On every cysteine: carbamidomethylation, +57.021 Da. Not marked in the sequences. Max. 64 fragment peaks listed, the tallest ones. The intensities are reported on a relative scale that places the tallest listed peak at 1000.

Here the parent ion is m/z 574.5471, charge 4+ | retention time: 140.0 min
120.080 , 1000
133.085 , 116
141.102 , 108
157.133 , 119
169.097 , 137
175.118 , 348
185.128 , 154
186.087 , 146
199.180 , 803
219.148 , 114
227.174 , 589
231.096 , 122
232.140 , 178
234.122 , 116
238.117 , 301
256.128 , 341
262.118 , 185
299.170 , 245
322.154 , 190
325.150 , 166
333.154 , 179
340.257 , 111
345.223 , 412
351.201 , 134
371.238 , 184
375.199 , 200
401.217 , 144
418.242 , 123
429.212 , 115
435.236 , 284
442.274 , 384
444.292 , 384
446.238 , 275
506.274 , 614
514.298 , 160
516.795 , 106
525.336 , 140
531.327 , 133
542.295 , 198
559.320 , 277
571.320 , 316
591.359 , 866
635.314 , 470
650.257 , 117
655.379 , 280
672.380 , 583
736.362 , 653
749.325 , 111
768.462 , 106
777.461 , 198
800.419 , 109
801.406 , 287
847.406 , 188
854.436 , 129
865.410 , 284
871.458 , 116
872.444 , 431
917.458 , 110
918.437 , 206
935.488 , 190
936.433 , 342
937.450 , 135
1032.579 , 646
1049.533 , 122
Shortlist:
1) GGFSFGNVEPASLPSASVFVLGR | 90%
Formula: C105H159N27O31; Calculated monoisotopic mass: 2294.1695 Da; Source protein: Nuclear pore complex protein Nup153 (NUP153, P49790); Protein positions: 1080-1102; Measured neutral mass: 2294.159 Da
What each peak is: 120.080 -> imm. F | 591.359 -> y5 | 1032.579 -> y10 | 345.223 -> y3 | 444.292 -> y4 | 175.118 -> y1 | 256.128 -> internal PAS | 238.117 -> internal PAS-18 | 777.461 -> y7 | 262.118 -> b3 | 232.140 -> y2 | 650.257 -> b7-17 | 234.122 -> a3 | 749.325 -> b8-17 | 516.795 -> y10(2+)

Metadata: The sample was sourced from Homo sapiens. Experimental condition: run type: fraction series; strain: HEK293; material: cells; dose: 1 mg peptide; fraction: 03. Enzymatic digestion was performed using trypsin. Note that fragmentation was by HCD.